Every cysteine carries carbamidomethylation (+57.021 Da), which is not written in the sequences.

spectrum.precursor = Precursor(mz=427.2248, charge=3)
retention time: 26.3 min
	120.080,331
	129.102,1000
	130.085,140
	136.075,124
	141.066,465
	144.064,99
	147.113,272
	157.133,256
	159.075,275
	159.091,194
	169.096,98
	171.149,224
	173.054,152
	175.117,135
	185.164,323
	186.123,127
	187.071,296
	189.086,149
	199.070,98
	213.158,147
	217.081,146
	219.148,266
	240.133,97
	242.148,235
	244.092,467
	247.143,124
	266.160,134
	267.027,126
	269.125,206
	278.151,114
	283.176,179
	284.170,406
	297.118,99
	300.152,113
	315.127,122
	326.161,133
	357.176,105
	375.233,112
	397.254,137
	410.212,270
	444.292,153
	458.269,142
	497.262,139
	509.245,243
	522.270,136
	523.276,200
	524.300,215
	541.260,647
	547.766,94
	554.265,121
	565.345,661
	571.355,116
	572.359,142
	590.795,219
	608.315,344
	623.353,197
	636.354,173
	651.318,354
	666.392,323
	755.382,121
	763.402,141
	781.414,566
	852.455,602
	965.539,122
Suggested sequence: ADGALADTPALHK
Assignment confidence: near certain
Calculated mass: 1278.6568 Da
Precursor mass error: -3.3 ppm
Backbone bonds with an ion: 10 of 12
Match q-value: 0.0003
Neutral mass: 1278.653 Da
Assigned peaks:
mz,ion
129.102,y1-H2O
130.085,y1-NH3
147.113,y1
159.075,a2
187.071,b2
242.148,internal GAL
244.092,b3
266.160,y2-H2O
283.176,y5++
284.170,y2
297.118,b4-H2O
300.152,internal LAD
315.127,b4
357.176,internal DGAL
397.254,y3
565.345,y5
666.392,y6
763.402,y7-H2O
781.414,y7
852.455,y8
965.539,y9

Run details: Proteolysis was carried out with trypsin. MS/MS on LTQ Orbitrap Elite, fragmentation by HCD.